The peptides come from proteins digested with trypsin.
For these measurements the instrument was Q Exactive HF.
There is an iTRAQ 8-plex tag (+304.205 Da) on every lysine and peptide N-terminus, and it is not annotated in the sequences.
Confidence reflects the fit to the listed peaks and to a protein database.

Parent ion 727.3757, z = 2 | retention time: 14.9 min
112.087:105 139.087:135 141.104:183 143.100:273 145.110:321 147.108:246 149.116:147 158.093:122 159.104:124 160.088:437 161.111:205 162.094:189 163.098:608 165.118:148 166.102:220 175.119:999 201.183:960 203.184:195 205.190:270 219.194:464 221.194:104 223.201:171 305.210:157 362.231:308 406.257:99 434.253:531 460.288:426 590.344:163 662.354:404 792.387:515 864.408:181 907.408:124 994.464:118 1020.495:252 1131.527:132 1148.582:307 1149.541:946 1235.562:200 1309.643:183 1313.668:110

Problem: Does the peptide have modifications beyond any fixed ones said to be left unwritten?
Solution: Nope.

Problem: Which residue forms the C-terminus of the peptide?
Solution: Arginine (R).

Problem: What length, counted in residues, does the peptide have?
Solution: 11 amino acid residues.

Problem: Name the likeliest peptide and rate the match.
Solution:
- GIDSDSDATIR (99%)

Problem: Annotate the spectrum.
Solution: y(1) at 175.12 | y(4) at 460.29 | y(6) at 662.35 | b(1) at 362.23 | y(8) at 864.41 | b(3) at 590.34 | intact tag at 305.21 | y(1)-NH3 at 158.09 | b(7) at 994.46 | imm R-NH3 at 112.09